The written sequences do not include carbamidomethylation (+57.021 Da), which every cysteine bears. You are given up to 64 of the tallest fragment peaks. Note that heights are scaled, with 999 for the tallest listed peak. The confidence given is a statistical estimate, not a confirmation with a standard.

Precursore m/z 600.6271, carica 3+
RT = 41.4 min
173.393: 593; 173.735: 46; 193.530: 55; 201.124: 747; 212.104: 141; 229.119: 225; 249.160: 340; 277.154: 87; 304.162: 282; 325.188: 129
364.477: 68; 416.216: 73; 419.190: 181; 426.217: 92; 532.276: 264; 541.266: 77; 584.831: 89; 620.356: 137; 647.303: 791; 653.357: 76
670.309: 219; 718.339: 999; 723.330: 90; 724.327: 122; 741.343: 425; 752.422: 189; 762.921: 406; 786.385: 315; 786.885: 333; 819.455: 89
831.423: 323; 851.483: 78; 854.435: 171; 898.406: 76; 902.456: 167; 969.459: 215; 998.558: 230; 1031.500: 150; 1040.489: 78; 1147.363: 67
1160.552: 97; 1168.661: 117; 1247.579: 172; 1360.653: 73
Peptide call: DIPNLSEEALADLDER (high, 99%)
Chemical formula: C75H122N20O31
Error: +0.5 ppm
Bonds covered: 12 of 15
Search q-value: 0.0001
Source protein: DNA-directed RNA polymerase subunit beta (rpoB, A0A0D8FWV3)
Protein positions: 763-778
Protein's organism: Ferrimicrobium acidiphilum
Fragment annotation:
y2 +ER: 304.162
y3 +D: 419.190
y4 +L: 532.276
y5 +D: 647.303
y6 +A: 718.339
y7 +L: 831.423
y7++: 416.216
y8 +A: 902.456
y9 +E: 1031.500
y10 +E: 1160.552
y11 +S: 1247.579
y12 +L: 1360.653
y14++ +PN: 786.385
b2 +DI: 229.119
b8: 898.406
b9 +A: 969.459
a2: 201.124
int PN: 212.104
int IPN: 325.188
int PNLSE: 541.266
int PNLSEE: 670.309
y14++ M+1: 786.885

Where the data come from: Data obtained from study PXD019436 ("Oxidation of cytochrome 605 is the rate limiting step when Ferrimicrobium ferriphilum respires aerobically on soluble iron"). Origin (species): Ferrimicrobium acidiphilum DSM 19497. Conditions of this sample: run type: fraction series; strain: DSM 19497; material: cells; fraction: basic reverse phase fraction 05. Cleaved with trypsin. The instrument in this experiment was Orbitrap Fusion; ions were fragmented by HCD.